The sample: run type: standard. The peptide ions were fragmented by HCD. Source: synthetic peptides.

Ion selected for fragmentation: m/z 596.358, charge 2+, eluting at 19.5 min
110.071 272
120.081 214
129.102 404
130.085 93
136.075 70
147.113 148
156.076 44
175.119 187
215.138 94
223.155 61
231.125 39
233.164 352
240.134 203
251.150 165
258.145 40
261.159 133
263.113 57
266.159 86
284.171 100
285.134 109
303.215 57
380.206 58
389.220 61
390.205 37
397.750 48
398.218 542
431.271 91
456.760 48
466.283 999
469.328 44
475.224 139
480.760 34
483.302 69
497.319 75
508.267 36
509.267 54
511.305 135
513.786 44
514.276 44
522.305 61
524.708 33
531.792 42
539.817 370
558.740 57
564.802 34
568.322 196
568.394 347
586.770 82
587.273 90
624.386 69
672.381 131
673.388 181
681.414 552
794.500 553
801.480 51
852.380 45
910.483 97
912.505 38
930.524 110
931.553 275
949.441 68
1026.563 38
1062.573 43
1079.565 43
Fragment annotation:
110.071	imm(H)
120.081	imm(F)
175.119	y1
223.155	internal HL-CO
233.164	a2
251.150	internal HL
261.159	b2
285.134	internal FH
303.215	y2
380.206	b3-H2O
397.750	y6²⁺
398.218	b3
431.271	y3
466.283	y7²⁺
511.305	b4
539.817	y8²⁺
568.322	y4
624.386	b5
681.414	y5
794.500	y6
931.553	y7
Top candidate: IFHLLHQKR (near certain)
Intensity explained: 60%
Bonds covered: 8 of 8
Order not fixed by the main ion series: none